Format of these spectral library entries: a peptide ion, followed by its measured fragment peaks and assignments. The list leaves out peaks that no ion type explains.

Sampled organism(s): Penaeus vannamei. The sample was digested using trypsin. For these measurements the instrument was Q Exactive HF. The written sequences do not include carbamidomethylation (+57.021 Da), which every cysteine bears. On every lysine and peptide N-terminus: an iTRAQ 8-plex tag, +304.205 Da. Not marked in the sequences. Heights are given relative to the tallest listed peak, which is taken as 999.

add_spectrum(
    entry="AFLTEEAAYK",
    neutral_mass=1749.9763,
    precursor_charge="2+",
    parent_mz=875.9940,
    mz=np.array([136.0756,376.2455,451.3151,495.3222,523.3156,614.3824,636.4017,685.4182,995.5339,1066.5701,1137.6057]),
    intensity=np.array([387,999,623,117,333,157,220,104,128,125,142]),
    ann=["imm Y","b1","y1","a2","b2","y2","b3","y3","b6","b7","b8"]
)
Probability correct: 99%

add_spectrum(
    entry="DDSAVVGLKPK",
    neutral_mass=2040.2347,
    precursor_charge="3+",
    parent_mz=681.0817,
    mz=np.array([420.2375,451.3155,535.2635,548.3696,747.4431,792.4017]),
    intensity=np.array([328,954,292,999,470,332]),
    ann=["b1","y1","b2","y2","b9++","b5"]
)
Probability correct: 99%

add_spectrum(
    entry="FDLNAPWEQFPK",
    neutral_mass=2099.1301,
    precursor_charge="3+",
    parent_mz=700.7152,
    mz=np.array([101.0712,159.0912,274.6873,413.1813,451.3151,541.2376,548.3685,567.3047,680.3922,695.4408,794.4322,865.4695]),
    intensity=np.array([132,236,312,177,767,119,999,279,121,116,349,710]),
    ann=["imm Q","imm W","y2++","PWE internal","y1","PWEQ internal","y2","b2","b3","y3","b4","b5"]
)
Probability correct: 99%